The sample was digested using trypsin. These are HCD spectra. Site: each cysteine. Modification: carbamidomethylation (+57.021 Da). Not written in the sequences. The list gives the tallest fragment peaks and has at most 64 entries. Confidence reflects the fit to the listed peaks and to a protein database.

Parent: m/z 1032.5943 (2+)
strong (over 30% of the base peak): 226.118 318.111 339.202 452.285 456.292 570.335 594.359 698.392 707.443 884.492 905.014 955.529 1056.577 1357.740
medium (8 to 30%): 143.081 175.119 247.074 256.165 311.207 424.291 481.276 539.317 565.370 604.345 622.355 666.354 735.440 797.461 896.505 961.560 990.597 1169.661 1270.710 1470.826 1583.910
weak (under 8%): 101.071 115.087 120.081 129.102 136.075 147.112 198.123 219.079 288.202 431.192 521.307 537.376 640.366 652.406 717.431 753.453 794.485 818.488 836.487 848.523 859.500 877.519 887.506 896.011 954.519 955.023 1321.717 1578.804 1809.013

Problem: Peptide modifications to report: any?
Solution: Yes. To be listed: carbamylation on the N-terminus.

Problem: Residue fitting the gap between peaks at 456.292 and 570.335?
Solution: With a residue mass of 114.043, asparagine (N) matches the gap of 114.043.

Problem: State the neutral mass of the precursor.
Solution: The expression (m/z − 1.00728) × 2 evaluates to 2063.174 Da.

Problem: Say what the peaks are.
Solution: 175.119 y1, 288.202 y2, 456.292 y4, 570.335 y5, 698.392 y6, 797.461 y7, 884.492 y8, 955.529 y9, 1056.577 y10, 1169.661 y11, 1270.710 y12, 1357.740 y13, 1470.826 y14, 1583.910 y15, 1809.013 y17, 905.014 y17^2, 961.560 y18^2, 143.081 b1, 256.165 b2, 481.276 b4, 594.359 b5, 707.443 b6, 896.011 y17-H2O^2, 896.505 y17-NH3^2, 877.519 b8-H2O, 990.597 b9-H2O, 115.087 a1, 198.123 internal-PQ-CO, 226.118 internal-PQ, 339.202 internal-LPQ, 452.285 internal-LPQL, 539.317 internal-PQLIS, 640.366 internal-PQLIST, 101.071 immonium Q

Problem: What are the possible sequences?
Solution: [Carbamyl]-VLPQLISTITASVQNPALR
P(correct): 99%

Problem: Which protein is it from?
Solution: Stalled ribosome sensor GCN1 (GCN1, Q92616), residues 738 to 756.